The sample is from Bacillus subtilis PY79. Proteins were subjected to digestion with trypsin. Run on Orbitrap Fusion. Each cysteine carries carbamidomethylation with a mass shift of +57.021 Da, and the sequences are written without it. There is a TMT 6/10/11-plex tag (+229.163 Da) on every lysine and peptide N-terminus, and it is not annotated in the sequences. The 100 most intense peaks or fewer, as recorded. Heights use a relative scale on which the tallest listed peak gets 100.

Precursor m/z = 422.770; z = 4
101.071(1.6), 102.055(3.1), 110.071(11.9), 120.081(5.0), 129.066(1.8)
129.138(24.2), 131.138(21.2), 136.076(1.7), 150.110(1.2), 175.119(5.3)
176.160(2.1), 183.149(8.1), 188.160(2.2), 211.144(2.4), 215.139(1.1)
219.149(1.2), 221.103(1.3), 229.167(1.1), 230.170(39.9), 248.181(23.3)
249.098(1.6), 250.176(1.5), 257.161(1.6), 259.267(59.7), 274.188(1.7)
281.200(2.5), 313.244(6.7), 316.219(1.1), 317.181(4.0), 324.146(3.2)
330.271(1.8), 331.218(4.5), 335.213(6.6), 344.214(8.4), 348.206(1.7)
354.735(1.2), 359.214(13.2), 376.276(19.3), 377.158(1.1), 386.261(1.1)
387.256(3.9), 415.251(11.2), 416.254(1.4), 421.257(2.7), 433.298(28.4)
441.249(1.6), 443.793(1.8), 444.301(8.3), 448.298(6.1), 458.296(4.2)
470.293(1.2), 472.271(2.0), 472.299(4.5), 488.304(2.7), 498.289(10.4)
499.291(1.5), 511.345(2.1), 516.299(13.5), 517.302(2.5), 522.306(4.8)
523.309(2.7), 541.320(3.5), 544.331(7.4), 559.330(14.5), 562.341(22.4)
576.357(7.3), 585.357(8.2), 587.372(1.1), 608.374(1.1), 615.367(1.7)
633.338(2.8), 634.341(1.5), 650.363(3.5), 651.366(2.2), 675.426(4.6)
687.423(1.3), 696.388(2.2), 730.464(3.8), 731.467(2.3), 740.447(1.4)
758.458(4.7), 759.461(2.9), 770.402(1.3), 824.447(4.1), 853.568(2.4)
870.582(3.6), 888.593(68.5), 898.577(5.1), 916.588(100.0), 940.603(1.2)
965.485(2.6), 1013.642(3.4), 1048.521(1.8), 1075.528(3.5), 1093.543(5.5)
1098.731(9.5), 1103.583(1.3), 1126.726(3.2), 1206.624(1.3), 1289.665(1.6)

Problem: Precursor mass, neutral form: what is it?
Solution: 1687.051 Da, the result of (m/z minus 1.00728) times 4.

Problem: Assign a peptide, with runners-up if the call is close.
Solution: EISKPIEGK
Conf.: 0.99

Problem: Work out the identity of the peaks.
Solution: 102.055 [Imm-E] | 129.138 [reporter] | 131.138 [reporter] | 230.170 [whole tag] | 331.218 [a1] | 359.214 [b1] | 376.276 [y1] | 433.298 [y2] | 444.301 [a2] | 472.299 [b2] | 541.320 [b3-H2O] | 544.331 [y3-H2O] | 559.330 [b3] | 562.341 [y3] | 675.426 [y4] | 888.593 [a4] | 898.577 [b4-H2O] | 916.588 [b4] | 1013.642 [b5] | 1098.731 [a6] | 1126.726 [b6]